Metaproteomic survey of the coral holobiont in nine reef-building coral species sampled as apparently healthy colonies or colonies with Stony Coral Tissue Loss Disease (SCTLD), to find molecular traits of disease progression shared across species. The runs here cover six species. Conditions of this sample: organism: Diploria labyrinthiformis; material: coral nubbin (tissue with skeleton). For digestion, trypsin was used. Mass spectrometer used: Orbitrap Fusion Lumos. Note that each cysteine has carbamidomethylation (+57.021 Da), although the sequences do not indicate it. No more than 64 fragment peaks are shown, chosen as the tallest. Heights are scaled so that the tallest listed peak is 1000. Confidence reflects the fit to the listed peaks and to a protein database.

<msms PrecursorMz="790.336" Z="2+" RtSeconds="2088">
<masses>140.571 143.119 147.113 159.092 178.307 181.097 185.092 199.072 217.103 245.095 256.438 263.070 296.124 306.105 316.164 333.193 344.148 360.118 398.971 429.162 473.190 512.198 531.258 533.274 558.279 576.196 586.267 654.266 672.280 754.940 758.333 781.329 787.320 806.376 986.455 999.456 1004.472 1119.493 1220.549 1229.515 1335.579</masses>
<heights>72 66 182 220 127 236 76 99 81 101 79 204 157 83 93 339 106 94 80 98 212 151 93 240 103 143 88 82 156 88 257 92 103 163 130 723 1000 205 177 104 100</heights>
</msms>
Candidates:
1) M(ox)PDTDPTSADAEWK: high
Modified residues: oxidation on M1; Chemical formula: C66H98N16O27S; Backbone bonds with an ion: 8 of 13; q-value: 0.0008; Observed mass: 1578.657 Da; Stretches of unproven order: M1-P2, P6-T7, S8-D10, A11-E12
Labelled peaks:
- 147.113: y1
- 159.092: imm W
- 181.097: b2-CH4SO
- 217.103: a2
- 245.095: b2
- 296.124: b3-CH4SO
- 316.164: y2-NH3
- 333.193: y2
- 360.118: b3
- 429.162: int PDTD
- 512.198: b5-CH4SO
- 533.274: y4
- 576.196: b5
- 758.333: parent-CH4SO++
- 781.329: parent-H2O++
- 806.376: y7
- 986.455: y9-H2O
- 1004.472: y9
- 1119.493: y10
- 1220.549: y11
- 1335.579: y12